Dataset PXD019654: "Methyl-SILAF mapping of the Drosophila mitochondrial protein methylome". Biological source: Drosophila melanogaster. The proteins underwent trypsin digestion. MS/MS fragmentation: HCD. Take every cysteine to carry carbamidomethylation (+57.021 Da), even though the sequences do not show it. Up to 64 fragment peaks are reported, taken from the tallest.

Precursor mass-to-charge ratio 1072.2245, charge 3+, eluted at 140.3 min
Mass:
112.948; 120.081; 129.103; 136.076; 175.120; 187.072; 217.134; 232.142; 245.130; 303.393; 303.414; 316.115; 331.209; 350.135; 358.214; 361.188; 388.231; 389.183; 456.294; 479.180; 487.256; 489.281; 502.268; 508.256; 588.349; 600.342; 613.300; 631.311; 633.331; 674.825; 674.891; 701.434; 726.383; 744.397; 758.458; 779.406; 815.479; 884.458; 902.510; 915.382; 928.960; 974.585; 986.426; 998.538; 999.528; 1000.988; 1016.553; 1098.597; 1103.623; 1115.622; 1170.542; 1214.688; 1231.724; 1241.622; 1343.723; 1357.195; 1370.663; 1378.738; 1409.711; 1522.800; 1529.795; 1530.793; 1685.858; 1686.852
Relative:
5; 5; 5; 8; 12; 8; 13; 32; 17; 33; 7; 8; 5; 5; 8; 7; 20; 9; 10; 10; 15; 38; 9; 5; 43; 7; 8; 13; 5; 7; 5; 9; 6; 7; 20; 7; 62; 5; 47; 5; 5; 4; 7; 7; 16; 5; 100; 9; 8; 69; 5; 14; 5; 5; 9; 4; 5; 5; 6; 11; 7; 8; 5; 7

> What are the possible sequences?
{"GSPFLELSALAGHELYGEEVVNSGGIVTGVGR": "almost certain"}

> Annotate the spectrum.
175.12 y1
232.14 y2
331.21 y3
388.23 y4
489.28 y5
588.35 y6
701.43 y7
758.46 y8
815.48 y9
902.51 y10
1016.55 y11
1115.62 y12
1214.69 y13
1343.72 y14
1529.80 y16
1357.20 y27(2+)
389.18 b4
502.27 b5
631.31 b6
744.40 b7
1409.71 b14
1522.80 b15
1685.86 b16
1000.99 b19(2+)
998.54 y11-H2O
999.53 y11-NH3
1098.60 y12-NH3
613.30 b6-H2O
726.38 b7-H2O
884.46 b9-H2O
361.19 a4
187.07 internal GE
217.13 internal PF-CO
245.13 internal PF
316.12 internal GEE
350.14 internal YGE
358.21 internal PFL
479.18 internal YGEE
487.26 internal PFLE
600.34 internal PFLEL
120.08 immonium F
136.08 immonium Y
1530.79 y16 M+1
1686.85 b16 M+1

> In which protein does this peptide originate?
Probable methylcrotonoyl-CoA carboxylase beta chain, mitochondrial (Mccc2, Q9V9A7), residues 93 to 124.

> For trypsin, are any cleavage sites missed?
There are none.